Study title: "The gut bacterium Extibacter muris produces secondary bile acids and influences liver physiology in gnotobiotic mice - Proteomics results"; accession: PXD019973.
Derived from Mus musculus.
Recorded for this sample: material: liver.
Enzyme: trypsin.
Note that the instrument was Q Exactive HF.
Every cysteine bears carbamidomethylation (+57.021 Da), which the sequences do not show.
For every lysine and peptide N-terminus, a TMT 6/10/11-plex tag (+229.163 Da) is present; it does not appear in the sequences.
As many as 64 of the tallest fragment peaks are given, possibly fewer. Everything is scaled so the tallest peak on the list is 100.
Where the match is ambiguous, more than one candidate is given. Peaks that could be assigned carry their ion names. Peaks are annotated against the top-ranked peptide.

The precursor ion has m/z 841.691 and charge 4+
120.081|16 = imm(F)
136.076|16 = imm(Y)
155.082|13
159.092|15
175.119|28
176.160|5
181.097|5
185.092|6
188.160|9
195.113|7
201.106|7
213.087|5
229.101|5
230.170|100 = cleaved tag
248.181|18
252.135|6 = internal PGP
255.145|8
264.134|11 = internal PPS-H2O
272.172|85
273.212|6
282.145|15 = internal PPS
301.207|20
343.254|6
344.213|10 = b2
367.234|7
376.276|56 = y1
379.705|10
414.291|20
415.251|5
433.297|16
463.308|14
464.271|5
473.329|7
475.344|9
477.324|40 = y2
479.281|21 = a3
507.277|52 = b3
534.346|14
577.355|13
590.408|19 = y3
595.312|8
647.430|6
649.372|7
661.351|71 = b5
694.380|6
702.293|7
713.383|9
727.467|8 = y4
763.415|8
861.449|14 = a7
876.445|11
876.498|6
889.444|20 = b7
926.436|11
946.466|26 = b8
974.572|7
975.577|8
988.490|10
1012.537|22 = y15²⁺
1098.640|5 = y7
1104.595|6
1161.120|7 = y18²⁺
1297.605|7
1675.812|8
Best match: GGYPGPMGPPSIPPSFRPEDELEHLTK
Assignment confidence: high, 90%
Matched intensity: 52%; Bond coverage: 12 of 26; Neutral mass: 3362.735 Da; Order not shown by the fragments: G1-G2, P4-G5, P6-M7, P10-I12, P13-D20, E21-E23